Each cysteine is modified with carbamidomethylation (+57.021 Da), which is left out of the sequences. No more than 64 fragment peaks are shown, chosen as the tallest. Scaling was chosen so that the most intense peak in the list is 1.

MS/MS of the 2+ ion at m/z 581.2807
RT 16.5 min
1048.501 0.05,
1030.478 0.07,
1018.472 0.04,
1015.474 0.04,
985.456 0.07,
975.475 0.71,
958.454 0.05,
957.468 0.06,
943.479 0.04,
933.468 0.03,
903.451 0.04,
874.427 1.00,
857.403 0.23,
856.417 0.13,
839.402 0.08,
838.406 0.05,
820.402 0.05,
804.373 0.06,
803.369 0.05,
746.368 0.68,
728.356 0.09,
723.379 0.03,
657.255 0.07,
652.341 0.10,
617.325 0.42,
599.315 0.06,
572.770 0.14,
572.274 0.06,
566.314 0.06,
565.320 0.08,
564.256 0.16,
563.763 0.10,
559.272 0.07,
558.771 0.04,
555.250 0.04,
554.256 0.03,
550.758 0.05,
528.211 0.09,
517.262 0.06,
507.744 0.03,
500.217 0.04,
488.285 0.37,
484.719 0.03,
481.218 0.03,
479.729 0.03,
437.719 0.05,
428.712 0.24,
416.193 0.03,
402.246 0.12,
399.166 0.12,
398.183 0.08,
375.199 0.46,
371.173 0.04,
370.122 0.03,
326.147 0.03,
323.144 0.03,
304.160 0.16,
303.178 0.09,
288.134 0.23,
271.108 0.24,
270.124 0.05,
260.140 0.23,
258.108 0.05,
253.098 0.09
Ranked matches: {"WTQEELAER": 0.99}
Precursor mass error: +0.6 ppm
Share of listed intensity explained: 72%
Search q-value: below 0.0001
Source protein: Transcriptional regulator (MXAN_2709, Q1D8U7)
Protein's organism: Myxococcus xanthus
Measured neutral mass: 1160.547 Da
Order not shown by the fragments: E8-R9
Peaks accounted for:
m/z 258.108: internal-QE
m/z 260.140: a2
m/z 270.124: b2-H2O
m/z 288.134: b2
m/z 304.160: y2
m/z 375.199: y3
m/z 398.183: b3-H2O
m/z 399.166: b3-NH3
m/z 416.193: b3
m/z 428.712: y7-H2O++
m/z 437.719: y7++
m/z 479.729: y8-NH3++
m/z 488.285: y4
m/z 528.211: b4-NH3
m/z 572.274: parent-H2O++
m/z 572.770: parent-NH3++
m/z 599.315: y5-H2O
m/z 617.325: y5
m/z 657.255: b5-NH3
m/z 728.356: y6-H2O
m/z 746.368: y6
m/z 856.417: y7-H2O
m/z 857.403: y7-NH3
m/z 874.427: y7
m/z 957.468: y8-H2O
m/z 958.454: y8-NH3
m/z 975.475: y8
Likely interfering peptide: VSAHYSTGVDASYVAGR (3+, m/z 580.62): y3 303.178, y4 402.246, y6 652.341, y7 723.379, b8 803.369, y8 838.406

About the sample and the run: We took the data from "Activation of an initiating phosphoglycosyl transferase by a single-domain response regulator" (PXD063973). This sample is of Myxococcus xanthus DK 1622 origin. Recorded for this sample: strain: DK1622 background; material: cells. Proteins were cut into peptides with trypsin. How were the spectra acquired? On Orbitrap Exploris 480, using HCD.